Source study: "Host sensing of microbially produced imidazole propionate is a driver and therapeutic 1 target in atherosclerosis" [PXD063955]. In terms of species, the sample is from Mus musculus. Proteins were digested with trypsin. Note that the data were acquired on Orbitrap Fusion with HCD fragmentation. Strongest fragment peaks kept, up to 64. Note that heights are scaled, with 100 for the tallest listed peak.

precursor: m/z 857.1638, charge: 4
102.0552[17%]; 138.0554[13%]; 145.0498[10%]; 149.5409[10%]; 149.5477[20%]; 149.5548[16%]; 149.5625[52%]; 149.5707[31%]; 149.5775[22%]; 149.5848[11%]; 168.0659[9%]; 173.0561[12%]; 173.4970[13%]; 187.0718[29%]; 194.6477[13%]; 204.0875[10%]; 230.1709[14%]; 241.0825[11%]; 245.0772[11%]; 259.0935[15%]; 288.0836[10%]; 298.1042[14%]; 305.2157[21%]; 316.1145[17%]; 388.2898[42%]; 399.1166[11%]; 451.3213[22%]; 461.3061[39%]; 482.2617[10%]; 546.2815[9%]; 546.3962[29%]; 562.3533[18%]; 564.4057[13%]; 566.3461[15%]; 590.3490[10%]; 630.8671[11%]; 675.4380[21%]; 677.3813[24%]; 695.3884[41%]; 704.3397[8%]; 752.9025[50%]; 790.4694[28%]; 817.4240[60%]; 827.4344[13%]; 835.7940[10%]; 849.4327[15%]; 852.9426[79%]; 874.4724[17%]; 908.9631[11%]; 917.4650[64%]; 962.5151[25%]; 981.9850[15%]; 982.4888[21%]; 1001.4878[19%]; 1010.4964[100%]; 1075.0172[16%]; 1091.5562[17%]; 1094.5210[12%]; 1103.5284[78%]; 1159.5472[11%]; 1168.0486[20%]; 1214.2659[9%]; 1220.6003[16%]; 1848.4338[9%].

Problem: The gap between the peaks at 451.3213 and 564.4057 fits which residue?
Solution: They sit 113.0844 apart, and that matches leucine or isoleucine (L/I) (residue mass 113.0841).

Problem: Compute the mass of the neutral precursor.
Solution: Neutral mass: 3424.626 Da; formula: (m/z − 1.00728) × 4.

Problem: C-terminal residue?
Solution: K = lysine.

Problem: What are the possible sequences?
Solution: IK(tmtpro)EDGDEEGEGEEAEDEEQRGPELK(tmtpro), probability 99%

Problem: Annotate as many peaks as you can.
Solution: y15++ at 1010.4964, y12++ at 852.9426, y17++ at 1103.5284, y13++ at 917.4650, y11++ at 817.4240, y10++ at 752.9025, y9++ at 695.3884, internal-EG at 187.0718, b2 at 546.3962, b4 at 790.4694, b6 at 962.5151, internal-K(tmtpro)ED at 677.3813, y1 at 451.3213, b3 at 675.4380, whole tag at 305.2157, y14++ 13C at 982.4888, y18++ at 1168.0486, y15-H2O++ at 1001.4878, internal-K(tmtpro)E at 562.3533, internal-EEG at 316.1145, b7 at 1091.5562, E immonium at 102.0552, y16++ at 1075.0172, b8 at 1220.6003, y7++ at 566.3461, y14++ at 981.9850, internal-EE at 259.0935, internal-EEG-H2O at 298.1042, y2 at 564.4057, internal-DG at 173.0561, y17-H2O++ at 1094.5210, internal-EE-H2O at 241.0825, internal-ED at 245.0772, y8++ at 630.8671, y18-NH3++ at 1159.5472, internal-DGD at 288.0836, b7++ at 546.2815

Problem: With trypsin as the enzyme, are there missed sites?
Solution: Number missed: 2, directly after K2 and R20.

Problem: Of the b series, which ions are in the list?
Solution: b2, b3, b4, b6, b7 and b8.

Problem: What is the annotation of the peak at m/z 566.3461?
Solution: The signal at m/z 566.3461 corresponds to y7++, namely the last 7 residues (QRGPELK), charge 2+.

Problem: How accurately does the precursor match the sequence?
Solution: The theoretical m/z is 857.1635, which gives an error of +0.3 ppm.